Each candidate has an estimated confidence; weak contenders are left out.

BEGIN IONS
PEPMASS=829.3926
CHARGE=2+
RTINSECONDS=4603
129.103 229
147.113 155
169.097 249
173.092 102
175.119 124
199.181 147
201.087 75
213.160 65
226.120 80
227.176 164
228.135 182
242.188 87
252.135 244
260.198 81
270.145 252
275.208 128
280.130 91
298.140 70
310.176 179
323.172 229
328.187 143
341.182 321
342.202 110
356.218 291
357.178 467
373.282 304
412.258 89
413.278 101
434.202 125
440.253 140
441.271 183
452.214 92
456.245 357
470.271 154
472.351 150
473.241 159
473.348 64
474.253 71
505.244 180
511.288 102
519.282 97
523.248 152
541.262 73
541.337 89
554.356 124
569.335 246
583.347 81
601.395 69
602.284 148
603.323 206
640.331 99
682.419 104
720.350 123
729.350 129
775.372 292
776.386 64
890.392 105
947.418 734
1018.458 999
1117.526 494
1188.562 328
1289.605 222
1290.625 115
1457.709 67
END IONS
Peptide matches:
#1 EAPATAVAGDGDNGSGLR | almost certain
Formula: C66H108N22O28; Theoretical neutral mass: 1656.7703 Da; Mass error: +0.2 ppm; Protein's organism: Mus musculus; Neutral mass: 1656.771 Da; Order not shown by the fragments: E1-A2, G11-D12, N13-L17
Marked peaks:
- 169.10: int. AP
- 173.09: a_2
- 175.12: y_1
- 201.09: b_2
- 228.14: int. VAG
- 270.15: a_3
- 280.13: b_3-H2O
- 298.14: b_3
- 341.18: int. APAT
- 440.25: int. PATAV
- 452.21: b_5-H2O
- 511.29: int. PATAVA
- 523.25: b_6-H2O
- 541.26: b_6
- 603.32: y_6
- 640.33: b_7
- 720.35: y_16-H2O²⁺
- 729.35: y_16²⁺
- 775.37: y_8
- 890.39: y_9
- 947.42: y_10
- 1018.46: y_11
- 1117.53: y_12
- 1188.56: y_13
- 1289.61: y_14
- 1457.71: y_16

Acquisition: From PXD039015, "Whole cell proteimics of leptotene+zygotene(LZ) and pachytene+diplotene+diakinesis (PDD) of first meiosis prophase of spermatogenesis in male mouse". Source species: Mus musculus. The peptides come from proteins digested with trypsin. For these measurements the instrument was Q Exactive Plus and fragmentation was done by HCD.